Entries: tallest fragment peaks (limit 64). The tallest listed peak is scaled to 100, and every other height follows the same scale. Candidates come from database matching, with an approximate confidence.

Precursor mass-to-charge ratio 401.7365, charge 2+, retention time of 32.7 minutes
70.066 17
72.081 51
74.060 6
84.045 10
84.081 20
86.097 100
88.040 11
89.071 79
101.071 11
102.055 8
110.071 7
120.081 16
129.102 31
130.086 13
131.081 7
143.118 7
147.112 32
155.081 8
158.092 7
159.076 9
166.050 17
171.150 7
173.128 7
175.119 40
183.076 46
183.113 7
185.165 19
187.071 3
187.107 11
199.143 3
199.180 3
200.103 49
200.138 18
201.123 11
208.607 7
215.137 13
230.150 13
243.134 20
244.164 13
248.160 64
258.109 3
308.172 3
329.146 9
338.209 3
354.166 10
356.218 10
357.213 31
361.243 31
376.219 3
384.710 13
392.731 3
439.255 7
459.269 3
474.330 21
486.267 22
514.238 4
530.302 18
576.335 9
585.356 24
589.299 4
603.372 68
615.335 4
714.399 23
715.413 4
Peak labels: 147.112 (y1), 248.160 (y2), 361.243 (y3), 474.330 (y4), 603.372 (y5), 200.103 (b2), 329.146 (b3), 129.102 (y1-H2O), 130.086 (y1-NH3), 230.150 (y2-H2O), 585.356 (y5-H2O), 714.399 (y6-NH3), 357.213 (y6-H2O++), 183.076 (b2-NH3), 392.731 (precursor-H2O++), 215.137 (internal LT), 243.134 (internal EL), 258.109 (internal QE), 338.209 (internal ELL-H2O), 356.218 (internal ELL), 74.060 (immonium T), 84.045 (immonium E-H2O), 84.081 (immonium K-NH3), 86.097 (immonium L/I), 101.071 (immonium Q), 102.055 (immonium E)
Assignment: AQELLTK, almost certain, 99%
Chemical formula: C35H63N9O12 | Monoisotopic mass: 801.4596 Da | Precursor error: -1.5 ppm | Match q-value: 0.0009 | Organism: Amycolatopsis mediterranei | Residues whose order the peaks leave open: A1-Q2

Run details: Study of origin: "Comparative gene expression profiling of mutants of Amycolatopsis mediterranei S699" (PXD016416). Organism of origin: Amycolatopsis mediterranei S699. The sample: material: cells. Proteins were subjected to digestion with trypsin. Data acquired on Q Exactive.